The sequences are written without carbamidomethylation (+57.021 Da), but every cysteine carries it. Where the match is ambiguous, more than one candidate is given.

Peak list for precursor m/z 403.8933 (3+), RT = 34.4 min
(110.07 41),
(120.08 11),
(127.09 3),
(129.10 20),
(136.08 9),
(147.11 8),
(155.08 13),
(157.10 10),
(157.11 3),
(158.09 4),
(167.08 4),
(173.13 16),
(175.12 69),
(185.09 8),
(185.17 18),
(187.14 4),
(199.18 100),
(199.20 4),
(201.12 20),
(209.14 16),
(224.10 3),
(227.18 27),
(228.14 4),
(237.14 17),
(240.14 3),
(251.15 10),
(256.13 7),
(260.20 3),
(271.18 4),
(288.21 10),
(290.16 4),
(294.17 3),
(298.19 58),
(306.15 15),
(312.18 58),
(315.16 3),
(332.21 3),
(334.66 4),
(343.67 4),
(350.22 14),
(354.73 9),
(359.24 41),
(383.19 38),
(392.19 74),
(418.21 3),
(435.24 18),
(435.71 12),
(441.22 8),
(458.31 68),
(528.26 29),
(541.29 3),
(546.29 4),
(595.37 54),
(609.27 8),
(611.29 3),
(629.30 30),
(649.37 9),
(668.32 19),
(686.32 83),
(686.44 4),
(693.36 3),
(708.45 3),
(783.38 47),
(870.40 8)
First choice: LLLSPGTSEHR
Estimated confidence: almost certain
Runners-up: nothing close
Molecular formula: C52H88N16O17
Share of listed intensity explained: 63%
Backbone bonds with an ion: 9 of 10
Protein match: Leucine-rich repeat-containing protein 36 (LRRC36, Q1X8D7)
Location: 450-460
Measured neutral mass: 1208.658 Da
Order not shown by the fragments: none
Assigned peaks:
ion	m/z
Imm-H	110.07
internal-PG-CO	127.09
internal-PG	155.08
internal-SP-CO	157.10
y1-H2O	157.11
y1-NH3	158.09
internal-SP-H2O	167.08
internal-LS-CO	173.13
y1	175.12
internal-SP	185.09
a2	199.18
internal-LS	201.12
b2	227.18
internal-PGT	256.13
y2-H2O	294.17
y5-H2O++	306.15
y2	312.18
y5++	315.16
y6-H2O++	334.66
y6++	343.67
y7-H2O++	383.19
y7++	392.19
y8++	435.71
y3	441.22
y4	528.26
internal-PGTSEH	609.27
y5-H2O	611.29
y5	629.30
y6-H2O	668.32
y6	686.32
y7	783.38
y8	870.40

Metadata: Species: Homo sapiens. Fragmentation technique: HCD.